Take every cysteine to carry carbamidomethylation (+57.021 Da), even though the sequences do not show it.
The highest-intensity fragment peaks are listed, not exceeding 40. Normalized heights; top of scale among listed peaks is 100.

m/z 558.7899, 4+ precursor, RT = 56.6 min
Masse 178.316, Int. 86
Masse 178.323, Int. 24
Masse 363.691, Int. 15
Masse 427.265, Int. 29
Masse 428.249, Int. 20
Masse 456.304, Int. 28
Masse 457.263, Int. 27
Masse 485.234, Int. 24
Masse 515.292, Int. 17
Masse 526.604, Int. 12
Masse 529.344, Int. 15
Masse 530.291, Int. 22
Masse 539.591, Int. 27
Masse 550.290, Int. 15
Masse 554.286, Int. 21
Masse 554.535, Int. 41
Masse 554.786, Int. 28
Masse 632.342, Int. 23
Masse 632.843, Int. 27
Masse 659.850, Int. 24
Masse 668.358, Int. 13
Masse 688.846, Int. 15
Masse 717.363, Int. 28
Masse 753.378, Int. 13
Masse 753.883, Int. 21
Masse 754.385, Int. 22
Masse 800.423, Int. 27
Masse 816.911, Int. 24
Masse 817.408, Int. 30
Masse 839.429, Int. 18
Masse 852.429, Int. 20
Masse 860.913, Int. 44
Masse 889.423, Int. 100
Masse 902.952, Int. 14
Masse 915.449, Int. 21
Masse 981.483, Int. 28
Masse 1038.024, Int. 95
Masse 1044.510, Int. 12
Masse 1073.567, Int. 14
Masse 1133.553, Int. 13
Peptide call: KAPDTAAAGDAFSRQESGIALR, 99%
Modified residues: none; Molecular formula: C94H154N30O33; Error: +0.5 ppm; Share of listed intensity explained: 76%; Cleavages seen: 17 of 21; Measured neutral mass: 2231.130 Da; Order not fixed by the main ion series: A2-D4, Q15-E16, I19-A20
Identified fragments: 529.344: y5, 515.292: y9++, 632.342: y11++, 753.883: y14++, 526.604: y15+++, 456.304: z4, 659.850: z12++, 717.363: z13++, 816.911: z16++, 852.429: z17++, 902.952: z18++, 1044.510: z21++, 363.691: b8++, 485.234: b11++, 539.591: b16+++, 530.291: c5, 800.423: c9, 915.449: c10, 1133.553: c12, 688.846: c14++, 860.913: c17++, 889.423: c18++, 981.483: c20++, 1038.024: c21++, 554.286: precursor-H2O++++, 554.535: precursor-NH3++++, 554.786: precursor-NH3++++ 13C, 632.843: y11++ 13C, 754.385: y14++ 13C, 817.408: z16++ 13C

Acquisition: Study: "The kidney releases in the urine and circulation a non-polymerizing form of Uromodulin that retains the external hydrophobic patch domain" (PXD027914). Sample conditions: organism: Homo sapiens; method: Orbitrap Fusion Lumos, trypsin digest, EThcD. Proteolytic enzyme: trypsin. How were the ions fragmented? By EThcD.